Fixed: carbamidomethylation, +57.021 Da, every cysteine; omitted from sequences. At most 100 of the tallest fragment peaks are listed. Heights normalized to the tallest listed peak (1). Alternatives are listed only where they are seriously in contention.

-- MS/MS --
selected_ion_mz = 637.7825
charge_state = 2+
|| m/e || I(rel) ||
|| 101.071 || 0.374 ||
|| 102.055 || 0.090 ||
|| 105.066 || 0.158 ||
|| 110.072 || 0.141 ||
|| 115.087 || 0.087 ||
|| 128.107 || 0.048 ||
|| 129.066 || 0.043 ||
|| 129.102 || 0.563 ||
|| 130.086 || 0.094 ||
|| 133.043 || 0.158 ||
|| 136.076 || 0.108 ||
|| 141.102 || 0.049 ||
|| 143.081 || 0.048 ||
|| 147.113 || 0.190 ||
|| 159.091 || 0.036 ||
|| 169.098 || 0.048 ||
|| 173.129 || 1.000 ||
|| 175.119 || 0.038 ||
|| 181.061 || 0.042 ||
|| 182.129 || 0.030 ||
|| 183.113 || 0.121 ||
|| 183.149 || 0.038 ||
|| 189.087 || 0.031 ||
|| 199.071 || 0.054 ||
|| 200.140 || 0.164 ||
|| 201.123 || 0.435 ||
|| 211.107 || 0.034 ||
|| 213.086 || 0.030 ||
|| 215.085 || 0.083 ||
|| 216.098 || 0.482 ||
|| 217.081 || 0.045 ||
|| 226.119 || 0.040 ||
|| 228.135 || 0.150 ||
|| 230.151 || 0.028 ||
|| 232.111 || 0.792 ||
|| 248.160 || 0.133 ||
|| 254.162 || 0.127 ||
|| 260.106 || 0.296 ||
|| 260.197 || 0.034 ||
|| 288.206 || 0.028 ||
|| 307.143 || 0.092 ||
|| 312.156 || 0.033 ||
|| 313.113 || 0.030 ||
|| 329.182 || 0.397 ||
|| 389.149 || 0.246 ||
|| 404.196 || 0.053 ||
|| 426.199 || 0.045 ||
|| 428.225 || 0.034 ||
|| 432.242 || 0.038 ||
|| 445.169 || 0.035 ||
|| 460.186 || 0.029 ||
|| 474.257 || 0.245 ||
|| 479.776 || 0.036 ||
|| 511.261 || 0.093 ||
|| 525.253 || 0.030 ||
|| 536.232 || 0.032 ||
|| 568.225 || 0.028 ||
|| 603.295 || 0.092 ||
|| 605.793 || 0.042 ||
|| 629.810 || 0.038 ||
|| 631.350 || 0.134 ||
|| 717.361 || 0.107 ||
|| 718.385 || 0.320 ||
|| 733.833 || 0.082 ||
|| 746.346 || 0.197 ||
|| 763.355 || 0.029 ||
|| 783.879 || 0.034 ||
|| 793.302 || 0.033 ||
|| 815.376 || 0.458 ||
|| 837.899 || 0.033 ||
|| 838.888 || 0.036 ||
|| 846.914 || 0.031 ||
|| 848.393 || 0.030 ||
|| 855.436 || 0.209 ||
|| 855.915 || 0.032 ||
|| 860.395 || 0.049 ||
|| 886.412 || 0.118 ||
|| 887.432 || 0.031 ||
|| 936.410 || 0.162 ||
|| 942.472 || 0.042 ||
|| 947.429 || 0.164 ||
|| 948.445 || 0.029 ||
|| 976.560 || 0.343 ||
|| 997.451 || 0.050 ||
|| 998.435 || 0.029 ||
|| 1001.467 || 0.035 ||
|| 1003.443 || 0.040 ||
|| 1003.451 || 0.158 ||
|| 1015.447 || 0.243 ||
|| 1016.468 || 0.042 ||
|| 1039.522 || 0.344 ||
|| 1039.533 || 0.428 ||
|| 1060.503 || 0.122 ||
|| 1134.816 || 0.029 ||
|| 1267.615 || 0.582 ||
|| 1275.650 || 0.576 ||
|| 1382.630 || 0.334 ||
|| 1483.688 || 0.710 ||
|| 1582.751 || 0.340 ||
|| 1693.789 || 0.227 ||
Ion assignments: 147.113 -> y1 +K, 248.160 -> y2 +T, 474.257 -> y4 +PE, 603.295 -> y5 +E, 815.376 -> y7 +PD, 886.412 -> y8 +A, 1015.447 -> y9 +E, 260.106 -> b2 +CV, 389.149 -> b3 +E, 460.186 -> b4 +A, 129.102 -> y1-H2O, 130.086 -> y1-NH3, 230.151 -> y2-H2O, 997.451 -> y9-H2O, 998.435 -> y9-NH3, 133.043 -> a1, 232.111 -> a2, 568.225 -> int. PDEPE, 102.055 -> imm. E
First choice: CVEAPDEPETK (prob. 99%)
Modified residues: only the fixed ones
Chemical formula: C52H83N13O22S
Theoretical neutral mass: 1273.5496 Da
Explained intensity: 26%
Bonds covered: 7 of 10
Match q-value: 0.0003
From protein: Ubiquitin carboxyl-terminal hydrolase (NEMVEDRAFT_v1g189407, A7SFZ8)
Residues: 250-260
Measured neutral mass: 1273.550 Da
Residues whose order the peaks leave open: C1-V2, P5-D6, P8-E9

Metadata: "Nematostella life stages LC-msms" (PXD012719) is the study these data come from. This one is from Nematostella vectensis. The protease here was trypsin. The mass spectrometer was Q Exactive. Fragments with a clear isotope pattern were recalculated as singly charged ions.